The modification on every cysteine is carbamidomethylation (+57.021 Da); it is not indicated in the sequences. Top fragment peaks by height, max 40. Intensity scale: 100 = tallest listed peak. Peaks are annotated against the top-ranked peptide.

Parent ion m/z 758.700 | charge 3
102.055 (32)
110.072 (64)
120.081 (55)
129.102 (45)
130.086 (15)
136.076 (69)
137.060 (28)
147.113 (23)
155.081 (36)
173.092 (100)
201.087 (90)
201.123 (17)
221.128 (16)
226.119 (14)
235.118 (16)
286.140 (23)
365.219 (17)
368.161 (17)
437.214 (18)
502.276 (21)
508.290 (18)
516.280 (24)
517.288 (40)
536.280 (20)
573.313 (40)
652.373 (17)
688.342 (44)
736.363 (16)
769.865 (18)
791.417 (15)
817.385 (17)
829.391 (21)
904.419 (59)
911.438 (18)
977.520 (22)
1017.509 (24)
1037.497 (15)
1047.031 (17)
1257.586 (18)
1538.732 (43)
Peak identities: y1 (147.113), y3 (365.219), y4 (502.276), y5 (573.313), y6 (688.342), y7 (817.385), y8 (904.419), y9 (1017.509), y14 (1538.732), y14++ (769.865), y19++ (1037.497), b2 (201.087), b7 (736.363), b12 (1257.586), y1-H2O (129.102), y1-NH3 (130.086), y2-NH3 (201.123), y15-H2O++ (829.391), a2 (173.092), int. PG (155.081), int. HP (235.118), int. VDA (286.140), int. YGF (368.161), int. DAIH (437.214), imm. E (102.055), imm. H (110.072), imm. F (120.081), imm. Y (136.076)
Peptide call: AEVDAIHPGYGFLSEN(+0.98)AHFAK
Chance of being right: 0.99
Mods: deamidation on N16 | Elemental formula: C104H148N26O32 | Intensity explained: 80% | Residues the ladder does not order: A1-E2, V3-H7, P8-F12, F19-A20

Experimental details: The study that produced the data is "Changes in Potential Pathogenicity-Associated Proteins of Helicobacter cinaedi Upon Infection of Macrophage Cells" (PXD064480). Source species: Helicobacter cinaedi CCUG 18818 = ATCC BAA-847. Bacterial cells lysed in SDS/urea, reduced with DTT, alkylated with iodoacetamide, trypsin digested, StageTip desalted; nanoLC on 50 cm C18 column, Q Exactive HF-X DDA top-15 HCD; Mascot and X! Tandem search. Sample details: strain: ATCC BAA-847. enzyme=trypsin.